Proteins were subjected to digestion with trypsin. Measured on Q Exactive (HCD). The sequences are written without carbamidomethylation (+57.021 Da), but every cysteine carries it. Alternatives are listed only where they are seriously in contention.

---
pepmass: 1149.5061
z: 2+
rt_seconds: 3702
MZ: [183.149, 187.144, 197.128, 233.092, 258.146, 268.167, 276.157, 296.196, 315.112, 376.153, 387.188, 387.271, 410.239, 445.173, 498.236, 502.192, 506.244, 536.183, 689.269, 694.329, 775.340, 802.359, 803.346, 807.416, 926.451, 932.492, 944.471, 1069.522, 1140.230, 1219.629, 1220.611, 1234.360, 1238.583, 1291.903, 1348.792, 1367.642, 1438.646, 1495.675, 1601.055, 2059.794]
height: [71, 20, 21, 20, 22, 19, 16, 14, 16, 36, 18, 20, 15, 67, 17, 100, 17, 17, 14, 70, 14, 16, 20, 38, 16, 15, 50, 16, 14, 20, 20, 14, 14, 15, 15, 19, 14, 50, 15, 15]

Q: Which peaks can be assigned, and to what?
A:
* 276.16 = y2
* 506.24 = y4
* 694.33 = y6
* 807.42 = y7
* 944.47 = y8
* 1238.58 = y10
* 1367.64 = y11
* 1438.65 = y12
* 1495.68 = y13
* 376.15 = b3
* 536.18 = b4
* 803.35 = b7
* 258.15 = y2-H2O
* 387.19 = y3-H2O
* 926.45 = y8-H2O
* 268.17 = int(GPI)
* 315.11 = int(CGP)

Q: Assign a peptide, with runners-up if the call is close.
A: [Gln->pyro-Glu]-QTYCGPIGAEYMHITSTEEK (prob. 0.99)

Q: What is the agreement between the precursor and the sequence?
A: The mass error is -0.2 ppm, as the calculated m/z is 1149.5063.

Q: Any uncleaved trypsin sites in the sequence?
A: No site was missed.

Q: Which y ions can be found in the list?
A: y2, y4, y6, y7, y8, y10, y11, y12 and y13.